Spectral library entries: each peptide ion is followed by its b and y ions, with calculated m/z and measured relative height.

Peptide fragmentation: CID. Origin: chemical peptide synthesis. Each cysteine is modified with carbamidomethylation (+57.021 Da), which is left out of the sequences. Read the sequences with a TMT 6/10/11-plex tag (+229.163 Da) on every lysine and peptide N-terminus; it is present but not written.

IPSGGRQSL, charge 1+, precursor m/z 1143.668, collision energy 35
343.254 (16) [b1]
440.307 (2) [b2]
503.294 (4) [y4]
527.339 (9) [b3]
560.315 (3) [y5]
584.361 (11) [b4]
617.337 (11) [y6]
641.382 (9) [b5]
704.369 (3) [y7]
797.483 (79) [b6]
801.421 (100) [y8]
925.542 (25) [b7]
1012.574 (47) [b8]

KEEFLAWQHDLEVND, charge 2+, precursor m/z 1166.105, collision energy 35
587.428 (6) [b1]
589.283 (1) [y5]
681.895 (5) [b7^2]
704.310 (1) [y6]
716.471 (7) [b2]
745.924 (23) [b8^2]
814.453 (15) [b9^2]
841.369 (11) [y7]
845.513 (10) [b3]
871.967 (100) [b10^2]
872.894 (23) [y14^2]
928.509 (37) [b11^2]
969.427 (2) [y8]
992.582 (56) [b4]
1042.564 (57) [b13^2]
1099.586 (49) [b14^2]
1105.666 (22) [b5]
1176.703 (21) [b6]
1226.544 (4) [y10]
1339.628 (1) [y11]
1362.782 (18) [b7]
1486.696 (2) [y12]
1490.841 (22) [b8]
1627.900 (2) [b9]
1742.927 (2) [b10]
1744.781 (2) [y14]

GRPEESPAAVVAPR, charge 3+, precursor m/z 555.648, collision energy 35
175.119 (3) [y1]
222.150 (3) [b2^2]
270.676 (2) [b3^2]
272.172 (5) [y2]
287.192 (1) [b1]
335.198 (20) [b4^2]
343.209 (8) [y3]
390.740 (8) [y8^2]
399.719 (33) [b5^2]
434.256 (4) [y9^2]
442.277 (22) [y4]
443.293 (38) [b2]
491.761 (3) [b7^2]
527.280 (15) [b8^2]
540.346 (2) [b3]
541.346 (21) [y5]
562.799 (42) [b9^2]
612.383 (100) [y6]
661.867 (51) [b11^2]
683.420 (14) [y7]
697.385 (42) [b12^2]
745.912 (4) [b13^2]
780.473 (35) [y8]
798.431 (2) [b5]
867.505 (21) [y9]
885.463 (2) [b6]
996.547 (6) [y10]
1053.553 (1) [b8]
1124.590 (3) [b9]
1125.590 (2) [y11]
1222.643 (3) [y12]
1223.658 (4) [b10]

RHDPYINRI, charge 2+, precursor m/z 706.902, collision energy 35
386.271 (5) [b1]
523.330 (2) [b2]
638.357 (97) [b3]
641.354 (12) [b8^2]
775.446 (100) [y6]
890.473 (2) [y7]
1027.532 (4) [y8]

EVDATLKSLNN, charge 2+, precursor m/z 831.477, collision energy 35
359.213 (9) [b1]
402.742 (13) [y5^2]
458.281 (11) [b2]
573.308 (69) [b3]
608.371 (11) [b7^2]
644.345 (11) [b4]
652.375 (22) [y10^2]
708.429 (27) [b9^2]
745.393 (11) [b5]
765.451 (100) [b10^2]
804.478 (13) [y5]
858.477 (7) [b6]
917.562 (7) [y6]
1018.609 (4) [y7]
1089.646 (33) [y8]
1204.673 (7) [y9]
1303.742 (4) [y10]
1415.851 (2) [b9]